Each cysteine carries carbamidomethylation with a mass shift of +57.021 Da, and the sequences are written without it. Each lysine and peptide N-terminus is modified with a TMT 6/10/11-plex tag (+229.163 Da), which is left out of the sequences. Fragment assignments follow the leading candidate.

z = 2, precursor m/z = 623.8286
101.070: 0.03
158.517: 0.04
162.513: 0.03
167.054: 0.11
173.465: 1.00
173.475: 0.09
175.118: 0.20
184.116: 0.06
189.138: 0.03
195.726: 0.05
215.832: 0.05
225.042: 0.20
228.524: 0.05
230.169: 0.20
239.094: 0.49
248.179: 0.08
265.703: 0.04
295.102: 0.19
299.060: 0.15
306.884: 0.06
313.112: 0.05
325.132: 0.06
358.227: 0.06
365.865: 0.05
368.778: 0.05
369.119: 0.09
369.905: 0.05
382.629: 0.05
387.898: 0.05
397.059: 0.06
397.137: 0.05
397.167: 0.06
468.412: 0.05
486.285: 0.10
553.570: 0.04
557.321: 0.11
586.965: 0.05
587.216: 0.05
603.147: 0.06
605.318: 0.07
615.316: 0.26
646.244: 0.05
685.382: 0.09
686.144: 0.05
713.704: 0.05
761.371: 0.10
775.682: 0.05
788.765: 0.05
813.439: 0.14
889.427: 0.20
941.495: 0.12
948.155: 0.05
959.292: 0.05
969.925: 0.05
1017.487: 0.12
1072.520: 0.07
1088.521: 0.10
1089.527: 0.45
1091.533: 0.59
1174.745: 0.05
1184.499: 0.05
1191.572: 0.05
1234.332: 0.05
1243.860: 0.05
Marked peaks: 175.118 is y_1 +R; 761.371 is y_6; 889.427 is y_7 +Q; 358.227 is b_1 +Q; 486.285 is b_2 +Q; 557.321 is b_3 +A; 685.382 is b_4 +Q; 813.439 is b_5 +Q; 941.495 is b_6 +Q; 615.316 is precursor-NH3^2; 101.070 is immonium Q; 230.169 is tag ion
Best match: QQAQQQMR (confidence 0.99)
Modifications: only the fixed ones | Molecular formula: C47[13C]4H88N17[15N]O16S | Theoretical neutral mass: 1245.6451 Da | Error: -2.0 ppm | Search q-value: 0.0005 | Protein: Uncharacterized protein (CTHT_0054300, G0SBP4) | Location: 1049-1056 | Stretches of unproven order: none

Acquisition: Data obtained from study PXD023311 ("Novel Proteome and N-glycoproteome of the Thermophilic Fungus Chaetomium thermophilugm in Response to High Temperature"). Material from Thermochaetoides thermophila was analysed. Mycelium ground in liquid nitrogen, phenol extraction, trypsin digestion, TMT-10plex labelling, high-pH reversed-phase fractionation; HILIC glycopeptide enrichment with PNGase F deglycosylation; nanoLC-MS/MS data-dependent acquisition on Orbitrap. Sample details: strain: CGMCC 3.17990; material: mycelium; medium: CCM medium; time: 3 days growth; temperature: 30, 50 and 55 °C mixed in one TMT set; fraction: 1. The protease used was trypsin. Mass spectrometer Q Exactive Plus, fragmentation HCD.